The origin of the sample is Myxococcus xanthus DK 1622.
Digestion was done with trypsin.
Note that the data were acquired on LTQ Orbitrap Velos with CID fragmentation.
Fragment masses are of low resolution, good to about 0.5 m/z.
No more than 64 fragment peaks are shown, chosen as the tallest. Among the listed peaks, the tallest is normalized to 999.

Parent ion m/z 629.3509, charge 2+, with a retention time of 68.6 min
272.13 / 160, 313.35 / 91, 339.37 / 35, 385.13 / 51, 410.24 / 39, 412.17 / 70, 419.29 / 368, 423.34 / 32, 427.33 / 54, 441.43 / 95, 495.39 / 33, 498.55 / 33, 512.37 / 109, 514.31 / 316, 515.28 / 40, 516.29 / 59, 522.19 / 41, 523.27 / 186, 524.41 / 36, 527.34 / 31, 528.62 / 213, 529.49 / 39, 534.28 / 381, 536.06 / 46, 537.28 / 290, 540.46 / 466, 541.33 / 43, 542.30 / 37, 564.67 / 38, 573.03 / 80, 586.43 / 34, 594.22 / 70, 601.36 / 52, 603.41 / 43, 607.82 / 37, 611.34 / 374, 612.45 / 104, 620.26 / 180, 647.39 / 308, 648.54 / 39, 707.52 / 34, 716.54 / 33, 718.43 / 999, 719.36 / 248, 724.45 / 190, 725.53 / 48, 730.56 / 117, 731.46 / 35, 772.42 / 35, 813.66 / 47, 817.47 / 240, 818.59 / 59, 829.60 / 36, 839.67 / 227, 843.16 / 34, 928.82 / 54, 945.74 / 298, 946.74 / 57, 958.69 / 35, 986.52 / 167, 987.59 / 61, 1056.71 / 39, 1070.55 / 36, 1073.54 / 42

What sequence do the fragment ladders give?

The precursor at m/z 629.3509 with charge 2+ has a neutral mass of 1256.687 Da.

y ladder (C-terminus first), start = water + proton (19.018):
y2 272.13: +253.11 = a gap that fits P + R (order open)
y3 419.29: +147.16 = F
y4 534.28: +114.99 = D
y5 647.39: +113.11 = L/I
y6 718.43: +71.04 = A
y7 817.47: +99.04 = V
y8 945.74: +128.27 = K/Q
y9 1073.54: +127.80 = K/Q
Spacing between the final y ion and MH+: 184.15 = a gap that fits A + L/I, or P + S (order open)

The b series goes from the N-terminus, and its starting value is a proton (1.007):
b ion 313.35: +312.34 = a mass that would fit R + R
b ion 441.43: +128.08 = K/Q
b ion 540.46: +99.03 = V
b ion 611.34: +70.88 = A
b ion 724.45: +113.11 = L/I
b ion 839.67: +115.22 = D
b ion 986.52: +146.85 = F
Spacing between the final b ion and MH+ minus water: 253.16 = a gap that fits P + R (order open)

What the steps support is [184.15 Da](K/Q)(K/Q)VALDF[253.11 Da]; they leave the rest open. Any L could be I.

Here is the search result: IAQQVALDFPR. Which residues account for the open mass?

184.15 Da is IA, whose residues add up to 184.121.
253.11 Da is PR, whose residues add up to 253.154.
Total: 1256.688 Da calculated, 1256.687 Da from the precursor.

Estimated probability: 0.99
Matched peaks: 272.13 = y2; 313.35 = b3; 419.29 = y3; 423.34 = b4-H2O; 441.43 = b4; 512.37 = a5; 516.29 = y4-H2O; 522.19 = b5-H2O; 523.27 = b5-NH3; 524.41 = b5-NH3 isotope; 528.62 = y9-H2O 2+; 534.28 = y4; 537.28 = y9 2+; 540.46 = b5; 541.33 = b5 isotope; 611.34 = b6; 612.45 = b6 isotope; 620.26 = prec-H2O 2+; 647.39 = y5; 648.54 = y5 isotope; 707.52 = b7-NH3; 718.43 = y6; 719.36 = y6 isotope; 724.45 = b7; 725.53 = b7 isotope; 817.47 = y7; 818.59 = y7 isotope; 839.67 = b8; 945.74 = y8; 946.74 = y8 isotope; 986.52 = b9; 987.59 = b9 isotope; 1073.54 = y9